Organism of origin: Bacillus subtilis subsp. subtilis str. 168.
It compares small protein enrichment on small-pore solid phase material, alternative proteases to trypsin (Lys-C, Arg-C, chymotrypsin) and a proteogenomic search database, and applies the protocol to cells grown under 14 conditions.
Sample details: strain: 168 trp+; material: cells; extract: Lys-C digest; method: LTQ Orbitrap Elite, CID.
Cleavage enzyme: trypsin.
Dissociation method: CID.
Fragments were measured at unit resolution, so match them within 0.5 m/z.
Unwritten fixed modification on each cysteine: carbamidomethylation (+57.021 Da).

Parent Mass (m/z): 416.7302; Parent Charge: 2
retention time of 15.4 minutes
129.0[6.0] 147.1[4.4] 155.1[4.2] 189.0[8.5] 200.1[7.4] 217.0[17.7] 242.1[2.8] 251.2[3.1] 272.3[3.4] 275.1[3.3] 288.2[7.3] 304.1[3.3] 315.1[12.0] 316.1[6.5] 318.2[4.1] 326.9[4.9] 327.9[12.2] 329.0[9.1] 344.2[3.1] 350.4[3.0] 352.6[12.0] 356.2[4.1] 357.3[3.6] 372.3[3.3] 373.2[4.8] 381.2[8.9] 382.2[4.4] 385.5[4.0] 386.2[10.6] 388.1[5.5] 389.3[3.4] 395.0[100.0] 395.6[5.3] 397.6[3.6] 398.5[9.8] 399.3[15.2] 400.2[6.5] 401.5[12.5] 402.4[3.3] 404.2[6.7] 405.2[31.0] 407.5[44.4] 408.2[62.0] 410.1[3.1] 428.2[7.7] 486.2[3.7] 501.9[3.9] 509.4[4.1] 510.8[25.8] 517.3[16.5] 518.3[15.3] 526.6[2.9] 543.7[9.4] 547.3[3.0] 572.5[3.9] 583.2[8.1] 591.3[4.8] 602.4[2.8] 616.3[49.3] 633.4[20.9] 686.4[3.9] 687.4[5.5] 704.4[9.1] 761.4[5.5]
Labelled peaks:
- 147.1: y1
- 318.2: y2
- 405.2: y3
- 518.3: y4
- 633.4: y5
- 704.4: y6
- 352.6: y6^2+
- 761.4: y7
- 381.2: y7^2+
- 129.0: b2
- 200.1: b3
- 315.1: b4
- 428.2: b5
- 616.3: y5-17
- 687.4: y6-17
- 410.1: b5-18
- 407.5: p-18^2+
Sequence: AGADLSK[Carbamyl]K [probable]
Modifications: carbamylation on K7 | Molecular formula: C34H61N11O13 | Intensity explained: 35% | Bonds covered: 7 of 7 | Measured neutral mass: 831.446 Da